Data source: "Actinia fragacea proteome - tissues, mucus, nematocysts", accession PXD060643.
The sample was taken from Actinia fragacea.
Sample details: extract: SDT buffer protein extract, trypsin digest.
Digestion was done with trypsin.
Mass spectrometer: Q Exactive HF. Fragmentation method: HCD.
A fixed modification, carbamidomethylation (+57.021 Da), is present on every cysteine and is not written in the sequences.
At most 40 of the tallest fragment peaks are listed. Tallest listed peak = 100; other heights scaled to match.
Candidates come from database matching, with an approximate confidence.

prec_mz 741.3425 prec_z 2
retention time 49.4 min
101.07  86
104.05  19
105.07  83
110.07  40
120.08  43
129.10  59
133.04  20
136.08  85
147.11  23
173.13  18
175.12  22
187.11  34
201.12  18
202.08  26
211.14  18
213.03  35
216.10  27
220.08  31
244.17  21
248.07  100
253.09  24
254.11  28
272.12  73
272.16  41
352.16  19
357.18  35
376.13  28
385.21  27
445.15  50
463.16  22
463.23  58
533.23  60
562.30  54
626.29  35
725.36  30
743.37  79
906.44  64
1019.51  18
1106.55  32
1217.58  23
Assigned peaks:
mz,ion
533.23,y4
743.37,y6 +PL
906.44,y7 +Y
1019.51,y8 +I
1106.55,y9 +S
248.07,b2 +SC
376.13,b3 +Q
463.16,b4 +S
725.36,y6-H2O
1217.58,y10-NH3
445.15,b4-H2O
220.08,a2
173.13,int. SI-CO
201.12,int. SI
211.14,int. PL
216.10,int. QS
253.09,int. HD
352.16,int. HDV
463.23,int. PLHD
562.30,int. PLHDV
101.07,Imm-Q
110.07,Imm-H
133.04,Imm-C(cam)
136.08,Imm-Y
Call: SCQSIYPLHDVY
Probability correct: 99%
Modified residues: only the fixed ones | Molecular formula: C66H96N16O21S | Theoretical neutral mass: 1480.6657 Da | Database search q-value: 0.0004 | Neutral mass: 1480.670 Da | Order not shown by the fragments: S1-C2, P7-L8, H9-Y12